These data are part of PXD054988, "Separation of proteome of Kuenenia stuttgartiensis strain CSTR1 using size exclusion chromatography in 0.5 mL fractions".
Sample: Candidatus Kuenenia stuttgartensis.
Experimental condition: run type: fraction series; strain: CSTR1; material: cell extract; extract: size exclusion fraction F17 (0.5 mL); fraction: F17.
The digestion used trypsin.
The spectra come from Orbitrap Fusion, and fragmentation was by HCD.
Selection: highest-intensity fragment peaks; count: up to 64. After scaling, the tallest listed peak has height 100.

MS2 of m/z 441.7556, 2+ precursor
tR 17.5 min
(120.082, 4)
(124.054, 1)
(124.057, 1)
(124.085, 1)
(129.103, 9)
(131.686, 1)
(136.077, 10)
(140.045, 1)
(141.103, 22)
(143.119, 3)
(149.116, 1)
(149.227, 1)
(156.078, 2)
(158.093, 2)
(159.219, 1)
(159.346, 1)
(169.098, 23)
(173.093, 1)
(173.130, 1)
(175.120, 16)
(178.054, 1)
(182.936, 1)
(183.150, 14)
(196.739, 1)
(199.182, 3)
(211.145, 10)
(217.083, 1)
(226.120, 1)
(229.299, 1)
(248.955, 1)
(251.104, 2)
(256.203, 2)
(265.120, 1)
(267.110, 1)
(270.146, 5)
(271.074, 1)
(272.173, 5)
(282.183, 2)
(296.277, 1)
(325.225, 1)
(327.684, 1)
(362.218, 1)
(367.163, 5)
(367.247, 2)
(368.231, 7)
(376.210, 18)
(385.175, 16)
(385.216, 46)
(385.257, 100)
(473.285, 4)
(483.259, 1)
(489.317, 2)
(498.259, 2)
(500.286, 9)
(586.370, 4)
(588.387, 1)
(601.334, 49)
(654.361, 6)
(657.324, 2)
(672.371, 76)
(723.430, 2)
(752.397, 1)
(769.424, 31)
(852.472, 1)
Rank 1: LPATDPIR (0.99)
PTMs: none
Precursor mass error: -0.5 ppm
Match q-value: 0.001
Protein match: DUF1611 domain-containing protein (KsCSTR_41130, Q1Q7G7)
Organism: Kuenenia stuttgartiensis
Ions assigned:
y3 385.257
y6 672.371
y5 601.334
y7++ 385.216
y7 769.424
internal-PA 169.098
internal-PA-CO 141.103
y7-H2O++ 376.210
internal-PATD 385.175
y1 175.120
a2 183.150
b2 211.145
y4 500.286
y3-NH3 368.231
y6-H2O 654.361
internal-PAT 270.146
y3-H2O 367.247
b5 498.259
b3 282.183
y1-NH3 158.093
y4-NH3 483.259
internal-TD 217.083
y7-NH3 752.397
y6-H2O++ 327.684
internal-AT 173.093